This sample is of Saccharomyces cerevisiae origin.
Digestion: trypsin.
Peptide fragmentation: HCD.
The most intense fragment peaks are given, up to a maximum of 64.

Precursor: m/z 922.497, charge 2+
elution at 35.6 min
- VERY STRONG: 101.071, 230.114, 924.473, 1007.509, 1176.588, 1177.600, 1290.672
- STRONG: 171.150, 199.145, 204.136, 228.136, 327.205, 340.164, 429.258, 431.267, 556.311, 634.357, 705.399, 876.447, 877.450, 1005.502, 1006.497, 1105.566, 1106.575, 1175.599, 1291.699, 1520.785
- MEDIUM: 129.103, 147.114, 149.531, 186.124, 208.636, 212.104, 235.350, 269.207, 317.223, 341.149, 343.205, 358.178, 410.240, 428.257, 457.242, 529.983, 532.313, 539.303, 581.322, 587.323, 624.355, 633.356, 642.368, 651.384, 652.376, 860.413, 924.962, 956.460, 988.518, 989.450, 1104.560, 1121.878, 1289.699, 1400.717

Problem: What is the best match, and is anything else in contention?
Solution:
  VVQTQIAVEGDATTNLGK [secure, 99%]

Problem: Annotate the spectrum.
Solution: {"147.114": "y_1", "204.136": "y_2", "317.223": "y_3", "431.267": "y_4", "532.313": "y_5", "633.356": "y_6", "876.447": "y_9", "1005.502": "y_10", "1104.560": "y_11", "1175.599": "y_12", "199.145": "b_2", "327.205": "b_3", "428.257": "b_4", "556.311": "b_5", "129.103": "y_1-H2O", "186.124": "y_2-H2O", "410.240": "b_4-H2O", "651.384": "b_6-H2O", "652.376": "b_6-NH3", "171.150": "a_2", "457.242": "int(VQTQ)", "101.071": "imm. Q"}